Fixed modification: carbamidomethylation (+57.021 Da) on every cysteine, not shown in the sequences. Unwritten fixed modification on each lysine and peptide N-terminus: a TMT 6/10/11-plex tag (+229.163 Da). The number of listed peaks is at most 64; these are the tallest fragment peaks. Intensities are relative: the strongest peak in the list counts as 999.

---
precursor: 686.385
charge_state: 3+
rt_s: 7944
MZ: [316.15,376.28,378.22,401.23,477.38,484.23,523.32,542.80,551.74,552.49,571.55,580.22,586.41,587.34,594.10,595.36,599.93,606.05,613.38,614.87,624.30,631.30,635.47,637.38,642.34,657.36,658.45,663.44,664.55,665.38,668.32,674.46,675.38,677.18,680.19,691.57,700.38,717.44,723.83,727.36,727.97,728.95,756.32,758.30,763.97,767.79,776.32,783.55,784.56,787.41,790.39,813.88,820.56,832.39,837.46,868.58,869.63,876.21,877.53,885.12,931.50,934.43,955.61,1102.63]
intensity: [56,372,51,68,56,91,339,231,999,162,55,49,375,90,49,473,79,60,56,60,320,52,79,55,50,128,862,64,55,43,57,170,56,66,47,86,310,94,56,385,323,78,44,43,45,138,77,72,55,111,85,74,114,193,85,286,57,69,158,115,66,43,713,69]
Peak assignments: 376.28 is y(1); 523.32 is y(2); 624.30 is y(3); 787.41 is y(4); 934.43 is y(5); 1102.63 is y(7); 551.74 is y(7)++; 595.36 is y(8)++; 700.38 is y(10)++; 658.45 is b(4); 868.58 is b(6); 955.61 is b(7); 717.44 is b(11)++; 767.79 is b(12)++; 542.80 is y(7)-H2O++; 586.41 is y(8)-H2O++; 691.57 is y(10)-H2O++; 832.39 is b(13)-H2O++; 869.63 is b(6) iso1
Hits:
  DITVPISPAM[+15.9949]YTFK 0.99
Modifications: oxidation on M10; Elemental formula: C90[13C]8H155N17[15N]2O26S; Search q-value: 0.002; Observed mass: 2056.133 Da; Order not fixed by the main ion series: D1-V4, P5-I6, P8-A9

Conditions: Sample origin: Paratrimastix pyriformis. Recorded for this sample: material: cells; tmt channels: differential centrifugation subcellular fractions (LOPIT). The protein sample was treated with trypsin for digestion. How were the spectra acquired? On Orbitrap Fusion, using CID. Fragment m/z values are accurate only to about 0.5.